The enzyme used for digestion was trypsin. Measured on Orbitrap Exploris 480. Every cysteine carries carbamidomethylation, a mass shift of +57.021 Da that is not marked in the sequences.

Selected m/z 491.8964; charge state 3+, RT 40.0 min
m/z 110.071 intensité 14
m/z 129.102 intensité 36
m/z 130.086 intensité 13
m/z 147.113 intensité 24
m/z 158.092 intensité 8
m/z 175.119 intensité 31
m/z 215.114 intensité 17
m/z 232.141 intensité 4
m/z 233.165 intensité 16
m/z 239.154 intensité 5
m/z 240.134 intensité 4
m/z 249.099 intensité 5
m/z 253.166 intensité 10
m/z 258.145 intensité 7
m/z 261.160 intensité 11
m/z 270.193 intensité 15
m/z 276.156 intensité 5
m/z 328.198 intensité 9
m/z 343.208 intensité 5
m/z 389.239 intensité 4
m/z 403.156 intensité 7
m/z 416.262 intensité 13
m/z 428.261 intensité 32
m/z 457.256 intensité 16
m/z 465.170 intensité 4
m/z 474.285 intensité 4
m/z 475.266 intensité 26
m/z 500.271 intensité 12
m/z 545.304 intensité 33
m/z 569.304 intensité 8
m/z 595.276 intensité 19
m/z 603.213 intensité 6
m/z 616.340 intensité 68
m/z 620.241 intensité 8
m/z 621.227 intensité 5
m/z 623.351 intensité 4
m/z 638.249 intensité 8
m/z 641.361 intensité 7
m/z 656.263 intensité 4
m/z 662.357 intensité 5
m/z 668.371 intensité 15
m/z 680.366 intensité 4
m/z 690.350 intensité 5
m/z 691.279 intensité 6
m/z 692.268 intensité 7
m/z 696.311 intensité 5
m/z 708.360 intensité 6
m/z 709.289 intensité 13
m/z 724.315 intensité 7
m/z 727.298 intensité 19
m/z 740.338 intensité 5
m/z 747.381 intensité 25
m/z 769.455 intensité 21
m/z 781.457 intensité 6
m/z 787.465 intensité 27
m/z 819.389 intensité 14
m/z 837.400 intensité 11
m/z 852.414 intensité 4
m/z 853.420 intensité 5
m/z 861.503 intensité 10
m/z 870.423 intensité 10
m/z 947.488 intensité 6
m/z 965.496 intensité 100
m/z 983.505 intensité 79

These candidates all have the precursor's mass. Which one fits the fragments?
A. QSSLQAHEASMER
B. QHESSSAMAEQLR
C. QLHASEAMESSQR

B
Per candidate, the matched b and y ions number 1 for A, 7 for B and 1 for C.

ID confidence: 99%
Marked peaks: 616.340 = y5, 545.304 = y4, 175.119 = y1, 747.381 = y6, 727.298 = b7, 270.193 = y2-H2O, 110.071 = imm H, 709.289 = b7-H2O, 416.262 = y3, 158.092 = y1-NH3, 638.249 = b6-H2O, 249.099 = b2-NH3, 656.263 = b6, 465.170 = b4-NH3